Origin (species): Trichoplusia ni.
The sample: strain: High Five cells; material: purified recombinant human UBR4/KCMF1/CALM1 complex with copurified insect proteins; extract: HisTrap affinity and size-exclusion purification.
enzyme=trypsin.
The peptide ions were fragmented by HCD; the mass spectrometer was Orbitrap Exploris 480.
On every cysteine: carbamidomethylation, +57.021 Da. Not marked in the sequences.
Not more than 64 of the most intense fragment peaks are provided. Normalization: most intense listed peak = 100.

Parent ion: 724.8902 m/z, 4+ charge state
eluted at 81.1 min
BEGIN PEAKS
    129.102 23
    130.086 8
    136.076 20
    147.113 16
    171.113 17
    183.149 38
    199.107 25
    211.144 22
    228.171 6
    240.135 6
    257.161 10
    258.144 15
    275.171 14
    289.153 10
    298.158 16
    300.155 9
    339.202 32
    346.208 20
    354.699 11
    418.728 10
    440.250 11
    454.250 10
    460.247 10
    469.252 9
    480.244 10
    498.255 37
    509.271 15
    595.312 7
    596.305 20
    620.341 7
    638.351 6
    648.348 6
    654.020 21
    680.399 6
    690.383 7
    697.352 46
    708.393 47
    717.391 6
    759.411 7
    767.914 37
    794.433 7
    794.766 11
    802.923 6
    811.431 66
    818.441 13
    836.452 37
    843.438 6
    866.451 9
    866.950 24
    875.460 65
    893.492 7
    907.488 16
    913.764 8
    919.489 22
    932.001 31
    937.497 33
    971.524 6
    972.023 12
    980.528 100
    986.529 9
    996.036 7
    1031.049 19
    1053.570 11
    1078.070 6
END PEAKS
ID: TPTPTPLQTPLQSPVRTSSPITSYAQK - 75%; or PTTPTPLQTPLQSPVRTSSPITSYAQK - 25%
The peaks leave doubt about the order of one residue pair.
Observed mass: 2895.532 Da
Interpreted peaks (first sequence): 980.53 [y(18)(2+)], 811.43 [y(15)(2+)], 875.46 [y(16)(2+)], 708.39 [b(7)], 697.35 [y(6)], 183.15 [int(PL-CO)], 836.45 [b(8)], 767.91 [y(14)(2+)], 498.26 [b(5)], 937.50 [b(9)], 339.20 [int(PLQ)], 932.00 [y(17)(2+)], 199.11 [b(2)], 866.95 [y(16)-NH3(2+)], 129.10 [y(1)-H2O], 919.49 [b(9)-H2O], 211.14 [int(PL)], 654.02 [y(18)(3+)], 346.21 [y(3)], 596.31 [y(5)], 136.08 [immonium Y], 1031.05 [y(19)(2+)], 171.11 [a(2)], 907.49 [y(8)], 147.11 [y(1)], 258.14 [y(2)-NH3], 509.27 [y(4)], 275.17 [y(2)], 818.44 [b(8)-H2O], 972.02 [y(18)-NH3(2+)], 440.25 [int(TPLQ)], 454.25 [y(8)(2+)], 480.24 [b(5)-H2O], 257.16 [y(2)-H2O], 300.16 [b(3)], 986.53 [b(19)-H2O(2+)], 866.45 [y(16)-H2O(2+)], 130.09 [y(1)-NH3], 690.38 [b(7)-H2O], 595.31 [b(6)], 680.40 [a(7)], 802.92 [y(15)-NH3(2+)], 638.35 [int(PTPLQT)], 971.52 [y(18)-H2O(2+)]